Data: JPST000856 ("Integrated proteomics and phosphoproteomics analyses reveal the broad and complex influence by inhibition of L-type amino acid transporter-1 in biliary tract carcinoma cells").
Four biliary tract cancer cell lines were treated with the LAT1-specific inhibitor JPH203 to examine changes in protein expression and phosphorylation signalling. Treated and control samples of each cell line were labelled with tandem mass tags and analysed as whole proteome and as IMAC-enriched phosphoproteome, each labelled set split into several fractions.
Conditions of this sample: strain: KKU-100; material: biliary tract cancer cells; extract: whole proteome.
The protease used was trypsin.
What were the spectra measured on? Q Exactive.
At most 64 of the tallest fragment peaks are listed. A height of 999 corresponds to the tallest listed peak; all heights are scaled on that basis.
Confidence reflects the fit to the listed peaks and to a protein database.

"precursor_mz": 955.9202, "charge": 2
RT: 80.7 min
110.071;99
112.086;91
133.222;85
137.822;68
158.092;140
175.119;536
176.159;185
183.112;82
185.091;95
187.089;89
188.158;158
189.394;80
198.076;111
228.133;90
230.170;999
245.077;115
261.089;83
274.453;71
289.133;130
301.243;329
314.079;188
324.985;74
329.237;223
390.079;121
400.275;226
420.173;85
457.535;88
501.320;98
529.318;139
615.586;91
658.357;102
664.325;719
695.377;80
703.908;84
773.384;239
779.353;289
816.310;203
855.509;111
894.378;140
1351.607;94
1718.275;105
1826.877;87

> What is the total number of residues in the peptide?
Peptide length = 15 residues.

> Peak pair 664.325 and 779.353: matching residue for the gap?
Gap of 115.028 observed, consistent with residue mass 115.027 for aspartate (D).

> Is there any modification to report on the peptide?
Affirmative: a TMT 6/10/11-plex tag on the N-terminus.

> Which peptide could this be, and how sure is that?
  (tmt)-VAEEDEDDDGGIMMR | high, 99%

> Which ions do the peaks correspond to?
[(230.17, "tag ion"), (664.33, "y6"), (175.12, "y1"), (301.24, "a1"), (779.35, "y7"), (773.38, "b5"), (400.28, "b2"), (329.24, "b1"), (894.38, "y8"), (158.09, "y1-NH3"), (529.32, "b3"), (289.13, "y2-NH3"), (245.08, "ED internal"), (658.36, "b4"), (501.32, "a3"), (112.09, "imm(R-NH3)"), (228.13, "GGI internal"), (420.17, "y3-NH3")]